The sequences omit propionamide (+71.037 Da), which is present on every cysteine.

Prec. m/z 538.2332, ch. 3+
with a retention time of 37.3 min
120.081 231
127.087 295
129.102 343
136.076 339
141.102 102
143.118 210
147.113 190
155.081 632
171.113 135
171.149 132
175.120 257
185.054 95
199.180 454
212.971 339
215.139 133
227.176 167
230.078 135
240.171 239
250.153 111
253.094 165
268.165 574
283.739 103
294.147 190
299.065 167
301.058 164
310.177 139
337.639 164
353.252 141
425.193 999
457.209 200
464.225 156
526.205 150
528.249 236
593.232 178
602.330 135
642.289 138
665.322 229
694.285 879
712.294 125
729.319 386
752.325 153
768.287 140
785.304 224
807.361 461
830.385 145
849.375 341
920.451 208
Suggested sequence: SWHDMQVSNAYM(ox)K
Match confidence: 99%
Other possibilities: none in contention
Modifications: oxidation on M12
Monoisotopic mass: 1611.6810 Da
Precursor error: -2.0 ppm
Intensity explained: 24%
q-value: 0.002
Taxon: Bos taurus
Observed mass: 1611.678 Da
Order not fixed by the main ion series: S1-D4, M5-Q6
Fragment matches: 129.102 is y1-H2O, 136.076 is imm. Y, 147.113 is y1, 294.147 is y2, 457.209 is y3, 526.205 is b4, 528.249 is y4, 642.289 is y5, 665.322 is y6-CH4SO, 712.294 is y6-NH3, 729.319 is y6, 768.287 is b6-NH3, 785.304 is b6

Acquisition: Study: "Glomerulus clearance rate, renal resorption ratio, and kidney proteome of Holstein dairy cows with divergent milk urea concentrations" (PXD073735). Material from Bos taurus was analysed. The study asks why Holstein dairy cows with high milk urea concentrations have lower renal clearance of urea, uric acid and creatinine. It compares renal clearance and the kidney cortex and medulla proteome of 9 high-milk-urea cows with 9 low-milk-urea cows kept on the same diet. Sample conditions: strain: German Holstein; material: kidney cortex and medulla; medium: total mixed ration, 15% crude protein. Proteins were digested with trypsin. Run on Q Exactive HF.